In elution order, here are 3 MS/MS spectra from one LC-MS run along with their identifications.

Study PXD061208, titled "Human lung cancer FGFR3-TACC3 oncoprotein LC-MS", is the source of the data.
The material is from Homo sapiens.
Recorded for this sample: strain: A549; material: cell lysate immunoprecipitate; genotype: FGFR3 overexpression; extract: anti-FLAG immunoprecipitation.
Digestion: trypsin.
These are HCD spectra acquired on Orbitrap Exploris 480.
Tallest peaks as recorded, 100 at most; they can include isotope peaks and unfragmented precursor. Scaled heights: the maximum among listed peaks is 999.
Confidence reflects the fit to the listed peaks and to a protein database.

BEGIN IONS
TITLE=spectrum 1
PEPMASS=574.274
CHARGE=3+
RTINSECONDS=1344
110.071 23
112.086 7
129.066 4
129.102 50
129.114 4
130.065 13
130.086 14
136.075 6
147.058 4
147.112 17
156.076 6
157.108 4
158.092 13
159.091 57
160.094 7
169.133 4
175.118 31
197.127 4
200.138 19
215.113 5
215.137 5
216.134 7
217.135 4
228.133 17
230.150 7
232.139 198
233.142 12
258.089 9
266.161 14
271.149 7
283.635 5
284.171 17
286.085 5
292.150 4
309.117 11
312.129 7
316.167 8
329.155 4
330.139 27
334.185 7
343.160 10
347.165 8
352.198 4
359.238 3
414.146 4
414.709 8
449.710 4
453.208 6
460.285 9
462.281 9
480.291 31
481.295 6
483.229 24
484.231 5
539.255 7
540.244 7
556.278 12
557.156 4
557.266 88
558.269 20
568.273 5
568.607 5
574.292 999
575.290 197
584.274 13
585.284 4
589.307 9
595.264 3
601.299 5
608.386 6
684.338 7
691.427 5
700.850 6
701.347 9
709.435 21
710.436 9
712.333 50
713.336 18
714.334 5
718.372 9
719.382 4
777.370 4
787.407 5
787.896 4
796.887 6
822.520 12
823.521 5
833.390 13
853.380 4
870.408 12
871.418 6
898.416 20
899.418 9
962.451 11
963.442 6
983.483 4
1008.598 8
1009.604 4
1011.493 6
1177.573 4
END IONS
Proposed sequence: QC[+71.0371]QISKEDEETLAR - 0.90
What each peak is: 112.086 = immonium R-NH3 | 129.114 = immonium R | 157.108 = y1-H2O+ | 158.092 = y1-NH3+ | 175.118 = y1+ | 286.085 = b2-NH3+ | 359.238 = y3+ | 414.146 = b3-NH3+ | 460.285 = y4+ | 568.273 = precursor-H2O+++ | 568.607 = precursor-H2O+++ iso1 | 700.850 = y12-H2O++ | 701.347 = y6-NH3+ | 718.372 = y6+ | 719.382 = y6+ iso1 | 796.887 = y13++ | 833.390 = y7+ | 870.408 = b7-H2O+ | 871.418 = b7-H2O+ iso1 | 962.451 = y8+ | 1177.573 = y10+
Probable second peptide in the scan: RNPDTQWITKPVHK [z=3] - 147.112 = y1+ | 271.149 = b2+ | 284.171 = y2+ | 480.291 = y4+ | 483.229 = b4+ | 584.274 = b5+ | 608.386 = y5+ | 709.435 = y6+ | 712.333 = b6+ | 822.520 = y7+ | 898.416 = b7+ | 1008.598 = y8+ | 1011.493 = b8+

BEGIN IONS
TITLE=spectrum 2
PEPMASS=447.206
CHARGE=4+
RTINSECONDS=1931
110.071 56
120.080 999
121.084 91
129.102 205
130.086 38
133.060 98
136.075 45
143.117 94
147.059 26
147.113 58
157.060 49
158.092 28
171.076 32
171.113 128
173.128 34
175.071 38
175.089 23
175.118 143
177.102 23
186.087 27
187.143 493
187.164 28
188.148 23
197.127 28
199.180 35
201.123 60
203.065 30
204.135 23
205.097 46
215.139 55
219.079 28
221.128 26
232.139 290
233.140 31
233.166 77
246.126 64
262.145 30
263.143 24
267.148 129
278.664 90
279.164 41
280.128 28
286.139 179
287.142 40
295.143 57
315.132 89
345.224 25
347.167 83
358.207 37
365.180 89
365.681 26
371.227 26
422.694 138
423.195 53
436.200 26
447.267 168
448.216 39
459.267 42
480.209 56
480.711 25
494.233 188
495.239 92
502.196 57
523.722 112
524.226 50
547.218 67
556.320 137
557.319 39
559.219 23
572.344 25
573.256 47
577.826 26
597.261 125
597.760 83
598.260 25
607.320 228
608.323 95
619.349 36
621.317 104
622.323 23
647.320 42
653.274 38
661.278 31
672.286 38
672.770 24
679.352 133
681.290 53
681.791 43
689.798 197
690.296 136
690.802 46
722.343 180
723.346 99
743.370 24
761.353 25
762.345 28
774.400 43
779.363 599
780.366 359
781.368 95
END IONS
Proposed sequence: FFIGQFSDDRHC[+71.0371]SR - 0.90
What each peak is: 110.071 = immonium H | 120.080 = immonium F | 121.084 = immonium F iso1 | 158.092 = y1-NH3+ | 175.118 = y1+ | 267.148 = a2+ | 295.143 = b2+ | 365.180 = y5++ | 365.681 = y5++ iso1 | 422.694 = y6++ | 423.195 = y6++ iso1 | 436.200 = y3+ | 480.209 = y7++ | 480.711 = y7++ iso1 | 523.722 = y8++ | 524.226 = y8++ iso1 | 573.256 = y4+ | 597.261 = y9++ | 597.760 = y9++ iso1 | 598.260 = y9++ iso2 | 661.278 = y10++ | 681.290 = y11-NH3++ | 681.791 = y11-NH3++ iso1 | 689.798 = y11++ | 690.296 = y11++ iso1 | 690.802 = y11++ iso2

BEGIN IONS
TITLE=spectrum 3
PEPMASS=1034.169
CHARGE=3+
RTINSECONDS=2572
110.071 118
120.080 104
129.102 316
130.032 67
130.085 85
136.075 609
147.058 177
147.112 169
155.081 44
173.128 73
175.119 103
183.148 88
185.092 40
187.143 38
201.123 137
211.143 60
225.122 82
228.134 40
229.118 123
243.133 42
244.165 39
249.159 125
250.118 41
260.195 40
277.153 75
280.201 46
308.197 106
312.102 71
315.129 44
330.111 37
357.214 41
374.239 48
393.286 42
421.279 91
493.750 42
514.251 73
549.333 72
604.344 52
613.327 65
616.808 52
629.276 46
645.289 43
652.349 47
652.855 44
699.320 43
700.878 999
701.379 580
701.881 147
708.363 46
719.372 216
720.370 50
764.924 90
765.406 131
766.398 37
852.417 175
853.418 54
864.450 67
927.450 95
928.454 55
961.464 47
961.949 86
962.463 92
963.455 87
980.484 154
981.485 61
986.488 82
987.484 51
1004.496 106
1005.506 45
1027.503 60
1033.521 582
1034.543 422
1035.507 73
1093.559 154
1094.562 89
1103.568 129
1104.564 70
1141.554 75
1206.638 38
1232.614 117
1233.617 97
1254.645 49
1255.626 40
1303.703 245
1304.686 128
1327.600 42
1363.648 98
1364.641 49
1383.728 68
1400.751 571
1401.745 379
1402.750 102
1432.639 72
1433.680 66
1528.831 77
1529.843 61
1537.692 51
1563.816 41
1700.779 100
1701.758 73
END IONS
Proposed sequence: KYLAGADPSTVEMC[+71.0371]YPPIIQSGGNYNLK - 0.90
What each peak is: 129.102 = y1-H2O+ | 130.085 = y1-NH3+ | 136.075 = immonium Y | 147.112 = y1+ | 173.128 = TV-CO internal | 183.148 = PI-CO internal | 185.092 = PS internal | 201.123 = TV internal | 211.143 = PI internal | 228.134 = NL internal | 229.118 = VE internal | 249.159 = YL-CO internal | 260.195 = y2+ | 277.153 = YL internal | 308.197 = PPI internal | 315.129 = AGAD internal | 357.214 = y3-NH3+ | 374.239 = y3+ | 421.279 = PPII internal | 493.750 = b10-H2O++ | 514.251 = PSTVE internal | 604.344 = b6+ | 616.808 = b12++ | 645.289 = PSTVEM internal | 652.349 = y12++ | 652.855 = y12++ iso1 | 700.878 = y13++ | 701.379 = y13++ iso1 | 701.881 = y13++ iso2 | 708.363 = y6+ | 719.372 = b7+ | 720.370 = b7+ iso1 | 852.417 = y8+ | 853.418 = y8+ iso1 | 962.463 = y9-H2O+ | 980.484 = y9+ | 981.485 = y9+ iso1 | 986.488 = b10-H2O+ | 987.484 = b10-H2O+ iso1 | 1004.496 = b10+ | 1005.506 = b10+ iso1 | 1093.559 = y10+ | 1094.562 = y10+ iso1 | 1103.568 = b11+ | 1104.564 = b11+ iso1 | 1206.638 = y11+ | 1232.614 = b12+ | 1233.617 = b12+ iso1 | 1303.703 = y12+ | 1363.648 = b13+ | 1364.641 = b13+ iso1 | 1383.728 = y13-NH3+ | 1400.751 = y13+ | 1401.745 = y13+ iso1 | 1402.750 = y13+ iso2 | 1537.692 = b14+ | 1563.816 = y14+ | 1700.779 = b15+